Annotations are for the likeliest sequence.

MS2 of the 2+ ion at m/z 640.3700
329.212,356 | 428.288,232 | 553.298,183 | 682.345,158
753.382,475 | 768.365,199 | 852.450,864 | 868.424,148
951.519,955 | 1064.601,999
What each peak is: 553.298 -> y5, 682.345 -> y6 +E, 753.382 -> y7 +A, 852.450 -> y8 +V, 951.519 -> y9 +V, 1064.601 -> y10 +L, 428.288 -> b4
Best match: SKLVVAEFATSK, probability 99%
PTMs: none
Formula: C58H98N14O18
Monoisotopic mass: 1278.7184 Da
Precursor error: +5.5 ppm
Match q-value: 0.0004
Source protein: Thioredoxin-like protein CDSP32, chloroplastic (CDSP32, Q9SGS4)
Location: 93-104
Residues whose order the peaks leave open: S1-K2, F8-K12

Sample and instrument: The sample comes from Arabidopsis thaliana. Digestion enzyme: trypsin. The instrument used was Q Exactive.